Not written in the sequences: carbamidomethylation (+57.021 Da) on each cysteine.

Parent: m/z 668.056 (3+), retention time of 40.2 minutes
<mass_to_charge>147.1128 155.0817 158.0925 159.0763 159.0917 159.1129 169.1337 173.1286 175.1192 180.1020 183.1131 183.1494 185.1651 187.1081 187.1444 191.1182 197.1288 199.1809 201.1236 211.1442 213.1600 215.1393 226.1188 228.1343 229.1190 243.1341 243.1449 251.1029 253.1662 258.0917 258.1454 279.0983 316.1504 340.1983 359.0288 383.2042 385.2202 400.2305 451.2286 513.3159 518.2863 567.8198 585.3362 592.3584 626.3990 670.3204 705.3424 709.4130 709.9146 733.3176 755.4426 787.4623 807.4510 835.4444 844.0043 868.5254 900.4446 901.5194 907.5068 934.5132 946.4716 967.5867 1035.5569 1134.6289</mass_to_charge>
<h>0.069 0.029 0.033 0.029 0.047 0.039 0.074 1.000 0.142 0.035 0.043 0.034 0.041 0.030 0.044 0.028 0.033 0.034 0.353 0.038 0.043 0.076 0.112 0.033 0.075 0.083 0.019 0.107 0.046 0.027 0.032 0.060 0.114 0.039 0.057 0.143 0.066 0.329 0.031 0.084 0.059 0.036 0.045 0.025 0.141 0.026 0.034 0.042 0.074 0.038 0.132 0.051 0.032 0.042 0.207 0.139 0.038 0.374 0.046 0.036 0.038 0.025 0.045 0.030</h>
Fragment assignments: 175.12 (y1), 400.23 (y4), 513.32 (y5), 626.40 (y6), 755.44 (y7), 868.53 (y8), 967.59 (y9), 709.41 (y13^2+), 787.46 (y14^2+), 844.00 (y15^2+), 901.52 (y16^2+), 201.12 (b2), 316.15 (b3), 585.34 (b5), 907.51 (b8), 1035.56 (b9), 518.29 (b9^2+), 1134.63 (b10), 567.82 (b10^2+), 158.09 (y1-NH3), 383.20 (y4-NH3), 183.11 (b2-H2O), 173.13 (a2), 155.08 (internal PG), 183.15 (internal IP-CO), 185.17 (internal VL-CO), 211.14 (internal IP), 213.16 (internal VL), 215.14 (internal LE-CO), 226.12 (internal PQ), 228.13 (internal QV), 229.12 (internal DI), 243.13 (internal LE), 385.22 (internal DIR), 451.23 (internal PPQQ)
Putative peptide: TVDIRPPQQVLELIPGAR (confidence 0.99)
Modifications: none
Share of listed intensity explained: 78%
Backbone bonds with an ion: 12 of 17
Organism: Vibrio anguillarum
Measured neutral mass: 2001.146 Da
Stretches of unproven order: T1-V2, P6-Q8, P15-A17

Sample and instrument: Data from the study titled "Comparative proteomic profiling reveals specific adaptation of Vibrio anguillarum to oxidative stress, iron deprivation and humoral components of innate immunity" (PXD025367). Taxon: Vibrio anguillarum. Digested with trypsin. Fragmentation was carried out by HCD, with Q Exactive as the instrument.